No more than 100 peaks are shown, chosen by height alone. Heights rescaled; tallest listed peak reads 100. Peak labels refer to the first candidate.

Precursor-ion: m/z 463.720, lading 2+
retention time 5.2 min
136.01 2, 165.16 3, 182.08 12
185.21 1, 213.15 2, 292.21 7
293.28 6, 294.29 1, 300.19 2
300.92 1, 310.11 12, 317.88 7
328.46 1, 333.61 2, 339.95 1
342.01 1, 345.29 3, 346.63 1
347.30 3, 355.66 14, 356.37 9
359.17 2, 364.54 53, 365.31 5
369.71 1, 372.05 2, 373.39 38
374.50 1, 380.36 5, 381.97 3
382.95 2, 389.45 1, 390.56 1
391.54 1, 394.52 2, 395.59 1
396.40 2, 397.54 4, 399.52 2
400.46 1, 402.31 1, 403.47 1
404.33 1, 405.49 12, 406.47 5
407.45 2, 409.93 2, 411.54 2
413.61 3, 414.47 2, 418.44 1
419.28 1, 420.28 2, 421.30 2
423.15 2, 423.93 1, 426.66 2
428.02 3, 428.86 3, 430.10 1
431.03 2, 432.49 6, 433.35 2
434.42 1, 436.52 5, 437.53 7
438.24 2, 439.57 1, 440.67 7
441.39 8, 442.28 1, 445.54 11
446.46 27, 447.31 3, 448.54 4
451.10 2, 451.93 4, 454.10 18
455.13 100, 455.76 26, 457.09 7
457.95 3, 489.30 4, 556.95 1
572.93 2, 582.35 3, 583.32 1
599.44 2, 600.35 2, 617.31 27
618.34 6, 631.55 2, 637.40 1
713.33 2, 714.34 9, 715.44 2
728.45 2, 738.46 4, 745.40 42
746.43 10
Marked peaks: 182.08 -> y1, 292.21 -> y2-H2O, 310.11 -> y2, 345.29 -> b3, 373.39 -> b7++, 455.13 -> parent-H2O++, 489.30 -> b5, 582.35 -> y5, 583.32 -> y5 isotope, 599.44 -> b6-H2O, 617.31 -> b6, 618.34 -> b6 isotope, 728.45 -> b7-NH3, 738.46 -> y6, 745.40 -> b7, 746.43 -> b7 isotope
Candidate: TSRGSQQY 0.99
Modified residues: none; Calculated mass: 925.4254 Da; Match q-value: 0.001; Residues the ladder does not order: T1-S2, G4-S5

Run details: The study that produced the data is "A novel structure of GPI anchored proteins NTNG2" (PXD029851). Sample from Homo sapiens. Conditions of this sample: strain: Expi293F; material: purified protein from PI-PLC-released cell supernatant; genotype: transient expression of HA-NTNG2; extract: HA affinity purification, in-gel chymotrypsin digest. The digesting enzyme was chymotrypsin. Acquisition was done on LTQ Orbitrap Velos. Low-resolution MS/MS; allow 0.5 m/z on fragment masses.